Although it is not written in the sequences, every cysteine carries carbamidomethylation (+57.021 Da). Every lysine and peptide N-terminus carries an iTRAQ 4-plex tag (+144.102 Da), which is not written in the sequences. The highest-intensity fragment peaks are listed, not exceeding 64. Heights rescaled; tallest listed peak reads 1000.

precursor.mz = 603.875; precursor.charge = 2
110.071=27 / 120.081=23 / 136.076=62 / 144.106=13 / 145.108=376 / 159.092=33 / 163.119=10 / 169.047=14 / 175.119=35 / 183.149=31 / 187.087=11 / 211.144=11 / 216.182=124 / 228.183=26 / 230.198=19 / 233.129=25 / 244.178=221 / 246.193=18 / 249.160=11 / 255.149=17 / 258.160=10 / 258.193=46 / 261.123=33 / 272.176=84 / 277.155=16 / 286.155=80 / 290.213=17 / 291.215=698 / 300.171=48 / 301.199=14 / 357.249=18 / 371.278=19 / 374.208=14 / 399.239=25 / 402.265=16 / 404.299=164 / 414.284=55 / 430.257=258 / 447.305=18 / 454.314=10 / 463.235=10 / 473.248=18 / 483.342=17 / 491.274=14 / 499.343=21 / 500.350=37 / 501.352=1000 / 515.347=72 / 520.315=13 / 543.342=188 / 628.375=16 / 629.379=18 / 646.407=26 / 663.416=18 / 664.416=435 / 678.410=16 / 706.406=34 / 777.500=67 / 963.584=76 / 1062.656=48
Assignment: VWIYPIK 99%
Modifications: only the fixed ones; Chemical formula: C56[13C]6H95N11[15N]2O11; Explained intensity: 85%; Bonds covered: 6 of 6; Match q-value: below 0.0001; Order taken from the database: none
Annotated peaks:
136.076 immonium Y
145.108 tag ion
159.092 immonium W
183.149 PI-CO internal
211.144 PI internal
216.182 a1
233.129 YP-CO internal
244.178 b1
249.160 IY-CO internal
261.123 YP internal
272.176 WI-CO internal
277.155 IY internal
291.215 y1
300.171 WI internal
374.208 IYP internal
402.265 a2
404.299 y2
430.257 b2
463.235 WIY internal
483.342 y3-H2O
501.352 y3
515.347 a3
543.342 b3
646.407 y4-H2O
664.416 y4
678.410 a4
706.406 b4
777.500 y5
963.584 y6

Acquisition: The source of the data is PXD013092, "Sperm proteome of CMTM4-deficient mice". Source species: Mus musculus. Peptides were generated by digestion with trypsin. The instrument used was Q Exactive.